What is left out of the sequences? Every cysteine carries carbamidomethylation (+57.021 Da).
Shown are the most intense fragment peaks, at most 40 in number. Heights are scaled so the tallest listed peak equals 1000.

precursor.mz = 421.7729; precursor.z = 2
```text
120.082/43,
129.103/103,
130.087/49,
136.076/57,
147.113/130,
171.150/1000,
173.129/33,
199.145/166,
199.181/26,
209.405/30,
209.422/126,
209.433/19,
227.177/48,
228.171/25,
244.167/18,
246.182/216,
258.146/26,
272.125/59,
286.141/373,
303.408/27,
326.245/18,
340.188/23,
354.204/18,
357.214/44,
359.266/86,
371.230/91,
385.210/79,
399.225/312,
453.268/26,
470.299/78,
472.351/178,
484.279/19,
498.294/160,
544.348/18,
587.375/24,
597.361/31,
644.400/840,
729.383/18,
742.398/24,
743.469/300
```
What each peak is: 147.11 is y1 +K, 246.18 is y2 +V, 359.27 is y3 +L, 472.35 is y4 +L, 587.38 is y5 +D, 644.40 is y6 +G, 743.47 is y7 +V, 199.15 is b2 +VV, 484.28 is b5 +GDL, 597.36 is b6 +L, 129.10 is y1-H2O, 130.09 is y1-NH3, 171.15 is a2, 228.17 is a3, 199.18 is int. LL-CO, 227.18 is int. LL, 272.13 is int. VGD, 286.14 is int. GDL, 326.25 is int. LLV, 385.21 is int. VGDL, 399.23 is int. GDLL
Potential peptides:
1. VVGDLLVK, probability 99%
Modified residues: none
Chemical formula: C39H71N9O11
Calculated monoisotopic mass: 841.5273 Da
Precursor mass error: +4.7 ppm
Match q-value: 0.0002
Precursor neutral mass: 841.531 Da
Residues the ladder does not order: none

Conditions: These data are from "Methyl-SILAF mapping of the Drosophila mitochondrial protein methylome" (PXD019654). The sample material stems from Drosophila melanogaster. Digest: trypsin. The spectra were recorded with HCD fragmentation.